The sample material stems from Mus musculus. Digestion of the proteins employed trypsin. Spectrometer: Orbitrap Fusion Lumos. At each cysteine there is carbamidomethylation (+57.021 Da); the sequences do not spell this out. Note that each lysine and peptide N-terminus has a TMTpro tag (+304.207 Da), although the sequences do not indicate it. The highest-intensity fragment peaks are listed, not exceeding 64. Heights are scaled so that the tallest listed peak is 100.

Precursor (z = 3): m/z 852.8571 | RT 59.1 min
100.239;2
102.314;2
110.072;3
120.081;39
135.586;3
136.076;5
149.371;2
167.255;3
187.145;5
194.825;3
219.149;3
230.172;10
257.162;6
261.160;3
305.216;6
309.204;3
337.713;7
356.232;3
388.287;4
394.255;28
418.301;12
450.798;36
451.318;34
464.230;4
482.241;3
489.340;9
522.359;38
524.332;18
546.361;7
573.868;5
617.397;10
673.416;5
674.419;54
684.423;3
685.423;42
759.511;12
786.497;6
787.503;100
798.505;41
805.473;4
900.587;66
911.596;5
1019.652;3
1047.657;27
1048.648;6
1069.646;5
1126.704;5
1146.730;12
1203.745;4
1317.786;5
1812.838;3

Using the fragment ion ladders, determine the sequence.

The neutral mass calculated from the precursor m/z 852.8571 and charge 3+ is 2555.549 Da.

y series, C-terminal end first, starting from the mass of water plus a proton (19.018):
y1 451.318: +432.300 = K(+304.21)
y2 522.359: +71.041 = A
y3 685.423: +163.064 = Y
y4 798.505: +113.082 = L/I
y5 911.596: +113.091 = L/I
Last y ion to MH+: 1644.96 = a gap that this step does not resolve

b series, reading in from the N-terminus, initial value a proton (1.007):
b1 418.301: +417.294 = L/I with the terminal +304.21
b2 489.340: +71.039 = A
b3 546.361: +57.021 = G
b4 617.397: +71.036 = A
b5 674.419: +57.022 = G
b6 787.503: +113.084 = L/I
b7 900.587: +113.084 = L/I
b8 1047.657: +147.070 = F
b9 1146.730: +99.073 = V
b10 1203.745: +57.015 = G
b(n) 1317.786: +114.041 = tentatively N, or G + G

Across the two ladders, b 1317.786 to the complement of y 911.596: 328.18 = a gap that this step does not resolve

Result: LAGAGLLFVG[114.041 Da][328.18 Da]LLYAK, incomplete where a mass is shown. I and L are not distinguished.

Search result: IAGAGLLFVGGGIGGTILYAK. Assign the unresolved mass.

- GG: calculated 114.043, observed 114.041
- IGGT: calculated 328.175, observed 328.18
Total: 2555.534 Da calculated, 2555.549 Da from the precursor.

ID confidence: near certain
Assignments: 451.318 -> y1; 522.359 -> y2; 685.423 -> y3; 798.505 -> y4; 911.596 -> y5; 418.301 -> b1; 489.340 -> b2; 546.361 -> b3; 617.397 -> b4; 674.419 -> b5; 787.503 -> b6; 900.587 -> b7; 1047.657 -> b8; 1146.730 -> b9; 1203.745 -> b10; 1317.786 -> b12; 759.511 -> a6; 261.160 -> internal LF; 120.081 -> immonium F; 136.076 -> immonium Y; 305.216 -> intact tag